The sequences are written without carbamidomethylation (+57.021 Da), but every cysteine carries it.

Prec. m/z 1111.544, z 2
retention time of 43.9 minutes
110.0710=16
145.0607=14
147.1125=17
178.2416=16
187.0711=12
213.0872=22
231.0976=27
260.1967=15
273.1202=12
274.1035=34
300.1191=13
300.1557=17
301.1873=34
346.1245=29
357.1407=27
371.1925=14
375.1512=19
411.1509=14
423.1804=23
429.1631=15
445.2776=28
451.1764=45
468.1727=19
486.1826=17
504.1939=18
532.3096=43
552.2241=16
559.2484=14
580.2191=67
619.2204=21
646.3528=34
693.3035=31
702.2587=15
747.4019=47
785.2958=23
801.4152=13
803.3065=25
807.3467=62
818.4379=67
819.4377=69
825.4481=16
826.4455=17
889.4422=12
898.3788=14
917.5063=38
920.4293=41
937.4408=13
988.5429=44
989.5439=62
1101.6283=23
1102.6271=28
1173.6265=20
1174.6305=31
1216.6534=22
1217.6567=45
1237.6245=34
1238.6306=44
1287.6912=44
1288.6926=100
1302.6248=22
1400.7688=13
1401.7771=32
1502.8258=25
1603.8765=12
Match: SGETEDTTIADIAVATNSGQIK isolated at M+1
Est. probability: 90%
Mods: none
Intensity explained: 58%
Measured neutral mass: 2221.073 Da (M+1 peak)
Explained peaks: 1288.6926 y_13 isotope, 819.4377 y_8 isotope, 818.4379 y_8, 989.5439 y_10 isotope, 747.4019 y_7, 1217.6567 y_12 isotope, 1287.6912 y_13, 988.5429 y_10, 532.3096 y_5, 917.5063 y_9, 274.1035 b_3, 646.3528 y_6, 1401.7771 y_14 isotope, 346.1245 int TED, 1102.6271 y_11 isotope, 445.2776 y_4, 357.1407 b_4-H2O, 803.3065 b_8-H2O, 1101.6283 y_11, 1216.6534 y_12, 619.2204 b_6, 375.1512 b_4, 504.1939 b_5, 147.1125 y_1, 300.1557 int IAD, 486.1826 b_5-H2O, 260.1967 y_2, 702.2587 b_7-H2O, 371.1925 int ADIA, 145.0607 b_2, 801.4152 y_8-NH3, 1400.7688 y_14, 273.1202 int SGQ

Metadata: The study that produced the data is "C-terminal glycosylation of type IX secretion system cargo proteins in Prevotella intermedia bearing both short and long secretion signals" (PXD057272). Sample species: Prevotella intermedia ATCC 25611 = DSM 20706. Conditions of this sample: strain: ATCC 25611; medium: brain-heart infusion and tryptic soy broth with hemin, vitamin K and cysteine; time: 24 h growth. The enzyme used for digestion was trypsin. Run on Orbitrap Fusion Lumos.